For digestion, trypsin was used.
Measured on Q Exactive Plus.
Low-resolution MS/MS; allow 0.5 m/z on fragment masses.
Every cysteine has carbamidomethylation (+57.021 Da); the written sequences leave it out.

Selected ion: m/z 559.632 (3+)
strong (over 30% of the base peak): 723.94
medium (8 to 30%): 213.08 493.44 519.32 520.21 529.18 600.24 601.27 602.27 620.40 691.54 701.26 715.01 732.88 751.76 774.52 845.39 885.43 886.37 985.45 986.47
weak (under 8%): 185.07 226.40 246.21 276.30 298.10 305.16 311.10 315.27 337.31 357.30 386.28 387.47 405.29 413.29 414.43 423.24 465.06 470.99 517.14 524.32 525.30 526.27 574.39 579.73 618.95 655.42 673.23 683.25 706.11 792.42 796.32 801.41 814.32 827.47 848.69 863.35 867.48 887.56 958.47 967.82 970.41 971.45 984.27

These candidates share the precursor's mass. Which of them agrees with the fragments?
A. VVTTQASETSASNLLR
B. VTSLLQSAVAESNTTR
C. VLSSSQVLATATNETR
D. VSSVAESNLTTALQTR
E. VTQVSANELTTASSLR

Option C. Series b and y, matched ions: 6 for A, 3 for B, 16 for C, 4 for D and 1 for E.

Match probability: 99%
Peaks accounted for: 213.08 b2 | 276.30 y2 | 405.29 y3 | 519.32 y4 | 520.21 b11-H2O^2 | 529.18 b11^2 or y10-H2O^2 | 620.40 y5 | 691.54 y6 | 701.26 b7 or b14^2 | 723.94 y14-H2O^2 | 732.88 y14^2 | 751.76 b15^2 | 792.42 y7 | 814.32 b8 | 845.39 y8-H2O | 863.35 y8 | 867.48 b9-H2O | 885.43 b9